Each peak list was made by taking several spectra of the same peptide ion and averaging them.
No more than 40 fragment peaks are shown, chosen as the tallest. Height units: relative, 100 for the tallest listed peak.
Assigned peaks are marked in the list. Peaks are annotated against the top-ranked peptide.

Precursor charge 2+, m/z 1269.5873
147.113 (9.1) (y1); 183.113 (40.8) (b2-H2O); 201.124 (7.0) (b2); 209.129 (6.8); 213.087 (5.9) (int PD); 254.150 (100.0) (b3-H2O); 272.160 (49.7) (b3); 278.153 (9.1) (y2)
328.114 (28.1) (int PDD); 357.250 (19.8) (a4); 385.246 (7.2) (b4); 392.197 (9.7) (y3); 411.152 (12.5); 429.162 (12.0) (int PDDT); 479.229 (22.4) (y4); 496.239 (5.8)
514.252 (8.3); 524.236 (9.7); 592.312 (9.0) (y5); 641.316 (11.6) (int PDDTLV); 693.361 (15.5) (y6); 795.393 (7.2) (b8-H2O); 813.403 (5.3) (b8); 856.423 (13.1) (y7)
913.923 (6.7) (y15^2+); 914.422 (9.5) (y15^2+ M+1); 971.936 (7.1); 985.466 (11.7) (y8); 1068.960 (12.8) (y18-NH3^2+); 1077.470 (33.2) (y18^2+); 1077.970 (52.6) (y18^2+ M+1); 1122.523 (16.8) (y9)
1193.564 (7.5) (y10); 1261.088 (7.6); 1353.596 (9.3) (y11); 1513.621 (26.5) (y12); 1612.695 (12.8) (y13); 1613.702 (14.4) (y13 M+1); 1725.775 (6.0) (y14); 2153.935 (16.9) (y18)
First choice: LSALPDDTLVC[Carbamidomethyl]C[Carbamidomethyl]AHEYTLSNMK
Confidence: 0.99
Modifications: carbamidomethylation on C11 and carbamidomethylation on C12; Theoretical neutral mass: 2537.1600 Da; Cleavages seen: 18 of 21; From protein: Hydroxyacylglutathione hydrolase GloB (gloB, P0AC84); Species: Escherichia coli

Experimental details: The sample comes from Escherichia coli. Frag. method: HCD.